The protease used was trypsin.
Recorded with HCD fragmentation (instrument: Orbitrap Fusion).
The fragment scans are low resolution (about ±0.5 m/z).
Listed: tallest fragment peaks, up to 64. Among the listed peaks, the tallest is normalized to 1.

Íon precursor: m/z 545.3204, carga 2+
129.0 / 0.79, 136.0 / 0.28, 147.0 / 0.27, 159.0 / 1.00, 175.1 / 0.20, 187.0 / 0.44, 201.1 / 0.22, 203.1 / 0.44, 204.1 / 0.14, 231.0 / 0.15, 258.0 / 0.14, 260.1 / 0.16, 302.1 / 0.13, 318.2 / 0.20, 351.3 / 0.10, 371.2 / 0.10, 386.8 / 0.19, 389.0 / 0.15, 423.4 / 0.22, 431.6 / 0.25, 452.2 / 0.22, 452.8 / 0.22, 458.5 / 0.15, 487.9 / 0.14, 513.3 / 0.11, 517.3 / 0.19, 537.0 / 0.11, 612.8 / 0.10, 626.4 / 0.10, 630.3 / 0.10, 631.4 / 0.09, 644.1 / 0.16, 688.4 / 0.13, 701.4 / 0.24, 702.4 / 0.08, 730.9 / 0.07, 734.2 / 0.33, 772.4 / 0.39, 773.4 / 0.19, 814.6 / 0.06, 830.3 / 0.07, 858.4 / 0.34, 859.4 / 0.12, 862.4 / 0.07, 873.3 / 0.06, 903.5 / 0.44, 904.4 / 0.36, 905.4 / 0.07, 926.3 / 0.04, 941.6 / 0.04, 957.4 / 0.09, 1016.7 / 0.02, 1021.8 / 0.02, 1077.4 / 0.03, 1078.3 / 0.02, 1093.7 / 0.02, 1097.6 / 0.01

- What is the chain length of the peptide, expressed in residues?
  It contains 10 residues.

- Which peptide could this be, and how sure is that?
  1) SVMAAIKELK (99%)

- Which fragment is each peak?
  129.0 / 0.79 y1-H2O, 136.0 / 0.28 unassigned, 147.0 / 0.27 y1, 159.0 / 1.00 a2, 175.1 / 0.20 unassigned, 187.0 / 0.44 b2, 201.1 / 0.22 unassigned, 203.1 / 0.44 unassigned, 204.1 / 0.14 unassigned, 231.0 / 0.15 unassigned, 258.0 / 0.14 unassigned, 260.1 / 0.16 y2, 302.1 / 0.13 unassigned, 318.2 / 0.20 b3, 351.3 / 0.10 y6^2+ or b7^2+, 371.2 / 0.10 y3-H2O or b4-H2O, 386.8 / 0.19 y7^2+, 389.0 / 0.15 b4 or y3, 423.4 / 0.22 unassigned, 431.6 / 0.25 unassigned, 452.2 / 0.22 unassigned, 452.8 / 0.22 y8^2+, 458.5 / 0.15 unassigned, 487.9 / 0.14 unassigned, 513.3 / 0.11 unassigned, 517.3 / 0.19 y4, 537.0 / 0.11 unassigned, 612.8 / 0.10 unassigned, 626.4 / 0.10 unassigned, 630.3 / 0.10 y5, 631.4 / 0.09 unassigned, 644.1 / 0.16 unassigned, 688.4 / 0.13 unassigned, 701.4 / 0.24 y6, 702.4 / 0.08 y6 isotope, 730.9 / 0.07 unassigned, 734.2 / 0.33 unassigned, 772.4 / 0.39 y7, 773.4 / 0.19 y7 isotope, 814.6 / 0.06 unassigned, 830.3 / 0.07 b8, 858.4 / 0.34 unassigned, 859.4 / 0.12 unassigned, 862.4 / 0.07 unassigned, 873.3 / 0.06 unassigned, 903.5 / 0.44 y8, 904.4 / 0.36 unassigned, 905.4 / 0.07 unassigned, 926.3 / 0.04 b9-NH3, 941.6 / 0.04 unassigned, 957.4 / 0.09 unassigned, 1016.7 / 0.02 unassigned, 1021.8 / 0.02 unassigned, 1077.4 / 0.03 unassigned, 1078.3 / 0.02 unassigned, 1093.7 / 0.02 unassigned, 1097.6 / 0.01 unassigned

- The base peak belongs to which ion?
  What appears at m/z 159.0 is a2, namely the first 2 residues (SV), charge 1+, minus CO.

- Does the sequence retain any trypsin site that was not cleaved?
  No cut occurred after K7, so the count is 1.

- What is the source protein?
  Isoleucine--tRNA ligase, cytoplasmic (iars1.S, Q6P284), residues 911 to 920 (other genes whose proteins hold it: 2).

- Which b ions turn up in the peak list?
  b2, b3 and b8.